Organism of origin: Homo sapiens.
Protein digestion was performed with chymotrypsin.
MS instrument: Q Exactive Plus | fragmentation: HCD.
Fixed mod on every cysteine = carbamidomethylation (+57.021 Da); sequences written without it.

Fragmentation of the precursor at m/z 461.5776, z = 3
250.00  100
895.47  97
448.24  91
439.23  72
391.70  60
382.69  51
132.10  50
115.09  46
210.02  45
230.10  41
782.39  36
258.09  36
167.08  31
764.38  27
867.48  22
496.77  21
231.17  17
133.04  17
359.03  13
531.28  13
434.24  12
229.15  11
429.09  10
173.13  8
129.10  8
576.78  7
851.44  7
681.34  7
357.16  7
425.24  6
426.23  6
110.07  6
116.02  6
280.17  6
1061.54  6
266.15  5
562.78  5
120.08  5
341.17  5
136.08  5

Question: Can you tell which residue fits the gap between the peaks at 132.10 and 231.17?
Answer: Measured gap 99.07 versus residue mass 99.07: a match to valine (V).

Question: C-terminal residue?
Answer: Leucine or isoleucine, symbol L/I.

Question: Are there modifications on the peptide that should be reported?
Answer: No reportable modification.

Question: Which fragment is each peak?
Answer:
| m/z | ion |
|---|---|
| 132.10 | y1 +L |
| 231.17 | y2 +V |
| 681.34 | b7 |
| 341.17 | b7 2+ |
| 782.39 | b8 +T |
| 391.70 | b8 2+ |
| 895.47 | b9 +L |
| 448.24 | b9 2+ |
| 496.77 | b10 2+ +P |
| 576.78 | b11 2+ +C |
| 764.38 | b8-H2O |
| 382.69 | b8-H2O 2+ |
| 439.23 | b9-H2O 2+ |
| 867.48 | a9 |
| 230.10 | int. PC-CO |
| 258.09 | int. PC |
| 357.16 | int. PCV |
| 110.07 | Imm-H |
| 133.04 | Imm-C(cam) |

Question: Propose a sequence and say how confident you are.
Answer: SHRGATATLPCVL (prob. 99%)

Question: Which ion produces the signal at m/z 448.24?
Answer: That's b9 2+ at m/z 448.24, in other words the first 9 residues (SHRGATATL), charge 2+.

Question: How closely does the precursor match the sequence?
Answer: The m/z should be 461.5785 in theory, so the error is -1.9 ppm.

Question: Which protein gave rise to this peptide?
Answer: Hyaluronan and proteoglycan link protein 2 (HAPLN2, Q9GZV7), residues 47 to 59.

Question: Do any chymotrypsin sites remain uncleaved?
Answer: No missed cleavages.